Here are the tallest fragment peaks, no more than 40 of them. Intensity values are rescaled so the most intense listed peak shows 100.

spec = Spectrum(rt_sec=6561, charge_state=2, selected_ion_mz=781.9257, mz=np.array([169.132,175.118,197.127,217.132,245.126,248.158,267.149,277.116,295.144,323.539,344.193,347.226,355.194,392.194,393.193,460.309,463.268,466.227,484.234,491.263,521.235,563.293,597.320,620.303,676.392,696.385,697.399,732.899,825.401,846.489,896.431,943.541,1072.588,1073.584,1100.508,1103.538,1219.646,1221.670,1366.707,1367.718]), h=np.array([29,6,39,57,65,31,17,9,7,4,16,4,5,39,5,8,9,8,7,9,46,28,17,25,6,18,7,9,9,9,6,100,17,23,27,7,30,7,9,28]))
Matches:
#1 VPFFEPGITELVSK, 90%
Modified residues: none
Elemental formula: C75H115N15O21
Precursor error: -1.5 ppm
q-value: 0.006
Termini: one end was not made by the enzyme
Stretches of unproven order: V1-P2, G7-I8, T9-K14
Assignments: 676.392 y6 | 846.489 y8 | 943.541 y9 | 1072.588 y10 | 1219.646 y11 | 1366.707 y12 | 197.127 b2 | 344.193 b3 | 491.263 b4 | 620.303 b5 | 463.268 y9-H2O++ | 169.132 a2 | 392.194 PFF internal | 521.235 PFFE internal

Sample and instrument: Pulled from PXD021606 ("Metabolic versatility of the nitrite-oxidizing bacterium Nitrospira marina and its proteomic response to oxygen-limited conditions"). Source organism: Nitrospira marina Nb-295. The proteins underwent trypsin digestion. The data come from Q Exactive.